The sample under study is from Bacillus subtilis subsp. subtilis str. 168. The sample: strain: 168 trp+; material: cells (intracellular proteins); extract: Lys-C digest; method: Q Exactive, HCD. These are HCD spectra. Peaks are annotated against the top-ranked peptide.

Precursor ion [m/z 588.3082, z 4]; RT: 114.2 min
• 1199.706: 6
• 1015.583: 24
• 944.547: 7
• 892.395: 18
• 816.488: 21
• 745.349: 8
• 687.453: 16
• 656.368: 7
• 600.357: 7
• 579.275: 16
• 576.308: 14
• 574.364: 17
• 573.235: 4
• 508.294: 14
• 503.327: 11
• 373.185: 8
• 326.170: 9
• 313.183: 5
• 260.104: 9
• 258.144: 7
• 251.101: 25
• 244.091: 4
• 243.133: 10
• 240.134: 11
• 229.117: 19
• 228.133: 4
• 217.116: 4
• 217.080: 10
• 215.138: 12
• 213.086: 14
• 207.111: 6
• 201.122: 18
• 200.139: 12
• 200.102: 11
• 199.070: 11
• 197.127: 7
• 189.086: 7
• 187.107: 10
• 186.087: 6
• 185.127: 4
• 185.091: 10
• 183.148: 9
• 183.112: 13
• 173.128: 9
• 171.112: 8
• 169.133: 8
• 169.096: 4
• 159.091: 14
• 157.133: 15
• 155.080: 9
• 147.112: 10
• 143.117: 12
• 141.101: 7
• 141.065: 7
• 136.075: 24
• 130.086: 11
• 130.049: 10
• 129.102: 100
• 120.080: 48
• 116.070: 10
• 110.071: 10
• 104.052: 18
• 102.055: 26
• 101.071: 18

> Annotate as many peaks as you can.
147.112 → y1+ +K
503.327 → y4+ +SLR
574.364 → y5+ +A
687.453 → y6+ +L
816.488 → y7+ +E
944.547 → y8+ +Q
1015.583 → y9+ +A
508.294 → y9++
1199.706 → y11+ +AI
600.357 → y11++
258.144 → b2+ +KE
579.275 → b5+ +SFS
892.395 → b8+ +PSE
129.102 → y1-H2O+
130.086 → y1-NH3+
200.139 → y3-NH3++
240.134 → b2-H2O+
745.349 → b7-H2O+
313.183 → internal QAI
101.071 → immonium Q
102.055 → immonium E
104.052 → immonium M
120.080 → immonium F

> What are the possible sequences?
KESFSPSEMQAIAQELASLRK
Certainty: 0.99

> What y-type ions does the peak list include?
y1, y4, y5, y6, y7, y8, y9 and y11.

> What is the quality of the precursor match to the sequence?
Theory gives m/z 588.3072; the error is then +1.6 ppm.

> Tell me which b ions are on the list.
b2, b5 and b8.

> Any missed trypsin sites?
2 left uncut: after K1 and R20.